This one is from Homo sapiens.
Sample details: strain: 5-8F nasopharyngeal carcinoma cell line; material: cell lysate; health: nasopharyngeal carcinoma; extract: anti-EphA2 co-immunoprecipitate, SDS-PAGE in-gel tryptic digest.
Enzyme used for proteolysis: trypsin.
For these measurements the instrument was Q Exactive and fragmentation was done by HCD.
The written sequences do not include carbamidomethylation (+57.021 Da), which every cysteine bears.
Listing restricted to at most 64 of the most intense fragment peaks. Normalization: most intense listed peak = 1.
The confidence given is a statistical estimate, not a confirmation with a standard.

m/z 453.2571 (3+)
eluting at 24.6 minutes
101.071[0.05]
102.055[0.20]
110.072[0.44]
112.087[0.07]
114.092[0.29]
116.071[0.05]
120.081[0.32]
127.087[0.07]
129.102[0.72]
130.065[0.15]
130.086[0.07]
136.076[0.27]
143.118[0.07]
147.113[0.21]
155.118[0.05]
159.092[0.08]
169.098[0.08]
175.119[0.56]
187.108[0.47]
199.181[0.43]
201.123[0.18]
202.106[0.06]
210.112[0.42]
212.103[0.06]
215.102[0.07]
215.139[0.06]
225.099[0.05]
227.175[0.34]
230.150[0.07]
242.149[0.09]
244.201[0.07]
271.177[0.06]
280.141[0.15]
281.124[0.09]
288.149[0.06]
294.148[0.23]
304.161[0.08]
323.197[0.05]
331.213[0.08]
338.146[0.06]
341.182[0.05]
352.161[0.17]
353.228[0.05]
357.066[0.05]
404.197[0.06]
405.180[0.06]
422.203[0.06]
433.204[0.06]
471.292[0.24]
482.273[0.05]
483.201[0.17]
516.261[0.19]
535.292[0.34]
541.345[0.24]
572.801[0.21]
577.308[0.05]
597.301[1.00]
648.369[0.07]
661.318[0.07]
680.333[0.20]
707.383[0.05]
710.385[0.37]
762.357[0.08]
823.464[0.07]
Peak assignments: 147.113 = y(1) | 294.148 = y(2) | 422.203 = y(3) | 535.292 = y(4) | 648.369 = y(5) | 353.228 = b(3) | 482.273 = b(4) | 597.301 = b(5) | 710.385 = b(6) | 823.464 = b(7) | 129.102 = y(1)-H2O | 130.086 = y(1)-NH3 | 230.150 = y(2)-CH4SO | 404.197 = y(3)-H2O | 405.180 = y(3)-NH3 | 471.292 = y(4)-CH4SO | 101.071 = Q immonium | 102.055 = E immonium | 112.087 = R-NH3 immonium
Call: RPVEDLILQM(ox)K
Match probability: 0.99
Molecular formula: C59H104N16O18S | Theoretical neutral mass: 1356.7435 Da | Matched intensity: 37% | Backbone bonds with an ion: 8 of 10 | Protein: Probable ATP-dependent RNA helicase DHX37 (DHX37, Q8IY37) | Location: 703-713 | Measured neutral mass: 1356.749 Da